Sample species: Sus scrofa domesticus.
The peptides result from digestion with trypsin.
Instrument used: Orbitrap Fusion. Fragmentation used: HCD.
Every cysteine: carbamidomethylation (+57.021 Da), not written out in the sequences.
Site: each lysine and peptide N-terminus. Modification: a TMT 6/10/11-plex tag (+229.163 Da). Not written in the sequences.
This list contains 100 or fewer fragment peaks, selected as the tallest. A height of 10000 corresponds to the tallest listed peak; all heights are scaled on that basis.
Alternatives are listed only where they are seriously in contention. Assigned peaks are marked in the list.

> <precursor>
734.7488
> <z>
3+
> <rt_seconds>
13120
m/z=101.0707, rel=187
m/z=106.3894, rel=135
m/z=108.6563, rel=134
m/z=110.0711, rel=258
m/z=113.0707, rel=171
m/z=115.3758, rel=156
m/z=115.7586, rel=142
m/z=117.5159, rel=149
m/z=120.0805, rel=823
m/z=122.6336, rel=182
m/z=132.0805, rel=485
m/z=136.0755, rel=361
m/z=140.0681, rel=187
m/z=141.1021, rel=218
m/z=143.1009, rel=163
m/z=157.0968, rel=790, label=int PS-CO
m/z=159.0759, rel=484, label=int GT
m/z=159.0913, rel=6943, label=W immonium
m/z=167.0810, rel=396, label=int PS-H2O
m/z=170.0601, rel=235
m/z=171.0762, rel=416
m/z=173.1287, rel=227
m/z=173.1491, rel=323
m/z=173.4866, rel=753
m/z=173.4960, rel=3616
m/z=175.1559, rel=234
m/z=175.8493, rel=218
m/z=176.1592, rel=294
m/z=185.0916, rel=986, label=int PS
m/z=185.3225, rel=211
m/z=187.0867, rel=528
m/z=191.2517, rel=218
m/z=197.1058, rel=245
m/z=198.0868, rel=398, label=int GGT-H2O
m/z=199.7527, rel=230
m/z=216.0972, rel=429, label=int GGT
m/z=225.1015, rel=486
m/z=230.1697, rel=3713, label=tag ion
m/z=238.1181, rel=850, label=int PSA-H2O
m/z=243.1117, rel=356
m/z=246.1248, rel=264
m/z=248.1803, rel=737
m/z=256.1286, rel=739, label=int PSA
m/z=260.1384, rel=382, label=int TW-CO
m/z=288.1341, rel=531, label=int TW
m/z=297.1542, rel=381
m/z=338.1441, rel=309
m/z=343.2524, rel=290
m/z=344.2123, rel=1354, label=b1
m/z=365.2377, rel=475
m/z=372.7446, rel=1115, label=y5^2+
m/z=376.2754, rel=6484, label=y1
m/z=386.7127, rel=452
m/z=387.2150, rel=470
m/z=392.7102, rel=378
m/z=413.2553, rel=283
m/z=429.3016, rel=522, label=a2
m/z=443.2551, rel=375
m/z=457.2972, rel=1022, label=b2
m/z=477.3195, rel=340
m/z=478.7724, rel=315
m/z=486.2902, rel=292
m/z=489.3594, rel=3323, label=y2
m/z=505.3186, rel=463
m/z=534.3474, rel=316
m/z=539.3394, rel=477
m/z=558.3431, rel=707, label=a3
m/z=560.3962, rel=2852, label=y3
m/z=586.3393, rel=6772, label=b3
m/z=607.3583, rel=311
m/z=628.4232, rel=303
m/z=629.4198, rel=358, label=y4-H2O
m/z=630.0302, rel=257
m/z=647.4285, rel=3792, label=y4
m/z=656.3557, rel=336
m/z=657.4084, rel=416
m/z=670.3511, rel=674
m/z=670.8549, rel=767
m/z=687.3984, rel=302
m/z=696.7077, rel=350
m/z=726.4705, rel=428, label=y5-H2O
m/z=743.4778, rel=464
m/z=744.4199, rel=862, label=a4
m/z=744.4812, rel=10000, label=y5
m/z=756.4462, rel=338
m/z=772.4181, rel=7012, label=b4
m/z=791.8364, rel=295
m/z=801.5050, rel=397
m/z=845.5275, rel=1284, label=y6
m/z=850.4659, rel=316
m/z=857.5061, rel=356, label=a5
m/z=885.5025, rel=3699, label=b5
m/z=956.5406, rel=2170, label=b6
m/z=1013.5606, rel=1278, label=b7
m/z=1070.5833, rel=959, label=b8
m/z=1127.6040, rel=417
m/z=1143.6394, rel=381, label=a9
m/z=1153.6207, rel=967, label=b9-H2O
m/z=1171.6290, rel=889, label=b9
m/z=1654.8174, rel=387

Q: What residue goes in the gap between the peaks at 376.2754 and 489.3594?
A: The spacing of 113.0840 matches leucine or isoleucine (L/I), whose residue mass is 113.0841.

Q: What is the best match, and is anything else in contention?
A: NLEWIAGGTWTPSALK
Estimated confidence: 0.99
Other candidates: none

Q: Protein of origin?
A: VWFA domain-containing protein (A0A8D0MCD5), residues 747 to 762; number of other genes with the same peptide: 12.